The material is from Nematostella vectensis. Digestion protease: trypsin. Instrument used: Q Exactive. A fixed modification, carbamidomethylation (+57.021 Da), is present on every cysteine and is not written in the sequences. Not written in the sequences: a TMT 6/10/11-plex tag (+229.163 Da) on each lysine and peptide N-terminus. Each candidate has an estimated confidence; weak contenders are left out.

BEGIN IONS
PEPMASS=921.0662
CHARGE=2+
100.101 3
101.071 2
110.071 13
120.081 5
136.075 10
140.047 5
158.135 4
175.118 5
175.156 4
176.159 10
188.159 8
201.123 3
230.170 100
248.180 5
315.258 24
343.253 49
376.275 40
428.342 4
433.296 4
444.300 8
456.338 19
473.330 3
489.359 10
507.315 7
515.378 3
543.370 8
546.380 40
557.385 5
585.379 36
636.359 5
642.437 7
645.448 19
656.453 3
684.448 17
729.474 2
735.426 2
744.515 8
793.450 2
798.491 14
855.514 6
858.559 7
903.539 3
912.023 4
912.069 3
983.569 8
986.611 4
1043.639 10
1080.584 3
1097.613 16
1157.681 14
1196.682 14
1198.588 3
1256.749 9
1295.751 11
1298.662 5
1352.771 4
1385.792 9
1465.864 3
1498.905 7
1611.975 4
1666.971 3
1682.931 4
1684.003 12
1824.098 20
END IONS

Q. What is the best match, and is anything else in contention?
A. LIEVNGQNVVGLK, probability 99%

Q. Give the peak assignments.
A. immonium Q = 101.071; whole tag = 230.170; a1 = 315.258; b1 = 343.253; y1 = 376.275; a2 = 428.342; b2 = 456.338; y2 = 489.359; y3 = 546.380; a3 = 557.385; b3 = 585.379; y4 = 645.448; a4 = 656.453; b4 = 684.448; y5 = 744.515; b5 = 798.491; b6 = 855.514; y6 = 858.559; b7 = 983.569; y7 = 986.611; y8 = 1043.639; b8-NH3 = 1080.584; b8 = 1097.613; y9 = 1157.681; b9 = 1196.682; y10 = 1256.749; b10 = 1295.751; b11 = 1352.771; y11 = 1385.792; b12 = 1465.864

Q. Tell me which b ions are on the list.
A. b1, b2, b3, b4, b5, b6, b7, b8, b9, b10, b11 and b12.